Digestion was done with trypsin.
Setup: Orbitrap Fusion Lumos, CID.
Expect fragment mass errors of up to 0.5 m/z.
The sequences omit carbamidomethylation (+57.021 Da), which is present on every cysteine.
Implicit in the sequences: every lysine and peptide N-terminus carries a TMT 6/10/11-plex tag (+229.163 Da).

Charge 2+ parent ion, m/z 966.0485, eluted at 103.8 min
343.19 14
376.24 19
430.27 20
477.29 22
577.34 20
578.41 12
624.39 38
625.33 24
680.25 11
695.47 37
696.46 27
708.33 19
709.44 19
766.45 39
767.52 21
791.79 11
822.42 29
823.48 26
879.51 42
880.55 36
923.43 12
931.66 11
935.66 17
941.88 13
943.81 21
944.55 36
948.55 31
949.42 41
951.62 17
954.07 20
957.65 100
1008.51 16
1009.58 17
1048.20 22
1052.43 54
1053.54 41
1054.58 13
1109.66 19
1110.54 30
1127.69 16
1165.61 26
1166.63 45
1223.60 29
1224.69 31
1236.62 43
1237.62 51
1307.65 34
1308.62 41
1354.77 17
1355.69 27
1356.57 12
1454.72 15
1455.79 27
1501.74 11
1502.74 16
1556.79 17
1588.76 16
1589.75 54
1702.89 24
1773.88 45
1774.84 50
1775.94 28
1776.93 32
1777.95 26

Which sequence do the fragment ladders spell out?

With m/z 966.0485 and charge 2+, the precursor has a neutral mass of 1930.082 Da.

Reading the y ions from the C-terminus, with water plus a proton (19.018) as the start:
y1 376.24: +357.22 = K(+229.16)
y2 477.29: +101.05 = T
y3 624.39: +147.10 = F
y4 695.47: +71.08 = A
y5 766.45: +70.98 = A
y6 879.51: +113.06 = L/I
y7 1008.51: +129.00 = E
y8 1109.66: +101.15 = T
y9 1223.60: +113.94 = N
y10 1354.77: +131.17 = M
y11 1501.74: +146.97 = F
y12 1588.76: +87.02 = S
MH+ minus the last y ion: 342.33 = L/I with the terminal +229.16

b ions, from the N-terminus, starting at a proton (1.007):
b1 343.19: +342.18 = L/I with the terminal +229.16
b2 430.27: +87.08 = S
b3 577.34: +147.07 = F
b4 708.33: +130.99 = M
b5 822.42: +114.09 = N
b6 923.43: +101.01 = T
b7 1052.43: +129.00 = E
b8 1165.61: +113.18 = L/I
b9 1236.62: +71.01 = A
b10 1307.65: +71.03 = A
b11 1454.72: +147.07 = F
Subtract the last b ion from the whole peptide (MH+, less water): 458.36 = a gap, perhaps K(+229.16) + T

LSFMNTELAAFTK is the matched peptide, and its calculated mass is 1930.064 Da. The masses do not tell L from I, so that choice is not read from the ladders.

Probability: 99%
Explained peaks: 376.24 is y1 +K, 477.29 is y2 +T, 624.39 is y3 +F, 695.47 is y4 +A, 766.45 is y5 +A, 879.51 is y6 +L, 1008.51 is y7 +E, 1109.66 is y8 +T, 1223.60 is y9 +N, 1354.77 is y10 +M, 1501.74 is y11 +F, 1588.76 is y12 +S, 343.19 is b1 +L, 430.27 is b2 +S, 577.34 is b3 +F, 708.33 is b4 +M, 822.42 is b5 +N, 923.43 is b6 +T, 1052.43 is b7 +E, 1165.61 is b8 +L, 1236.62 is b9 +A, 1307.65 is b10 +A, 1454.72 is b11 +F, 767.52 is y5 iso1, 1053.54 is b7 iso1